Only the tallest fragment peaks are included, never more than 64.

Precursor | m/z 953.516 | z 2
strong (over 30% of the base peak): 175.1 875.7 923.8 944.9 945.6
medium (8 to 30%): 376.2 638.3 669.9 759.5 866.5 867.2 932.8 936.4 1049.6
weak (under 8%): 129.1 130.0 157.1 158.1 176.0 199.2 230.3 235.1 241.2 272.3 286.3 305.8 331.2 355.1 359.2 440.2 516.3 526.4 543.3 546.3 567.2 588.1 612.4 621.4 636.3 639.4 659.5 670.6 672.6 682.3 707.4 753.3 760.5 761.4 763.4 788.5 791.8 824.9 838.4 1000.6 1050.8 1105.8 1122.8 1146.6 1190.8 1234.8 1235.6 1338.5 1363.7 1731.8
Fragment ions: 175.1 -> y1, 331.2 -> y2, 543.3 -> y4, 672.6 -> y5, 824.9 -> y14^2+, 636.3 -> b7, 707.4 -> b8, 1105.8 -> b11, 1234.8 -> b12, 1363.7 -> b13, 682.3 -> b13^2+, 1731.8 -> b16, 866.5 -> b16^2+, 157.1 -> y1-18, 158.1 -> y1-17, 944.9 -> precursor-18^2+, 1235.6 -> b12 isotope
Peptide call: VTGGSPHAIREEELVRR, probability 0.99
PTMs: none | Chemical formula: C80H136N28O26 | Monoisotopic mass: 1905.0181 Da | Share of listed intensity explained: 34% | Bond coverage: 8 of 16 | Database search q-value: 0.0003 | Order not fixed by the main ion series: V1-G3, G4-H7, I9-E11, L14-V15

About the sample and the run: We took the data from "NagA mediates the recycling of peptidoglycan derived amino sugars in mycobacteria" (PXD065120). Sample: Mycolicibacterium smegmatis. Recorded for this sample: material: whole cells; medium: Middlebrook 7H9; time: mid-exponential phase (OD600 0.8); genotype: wild type. Digestion protease: trypsin. Spectrometer: Orbitrap Fusion. Expect fragment mass errors of up to 0.5 m/z.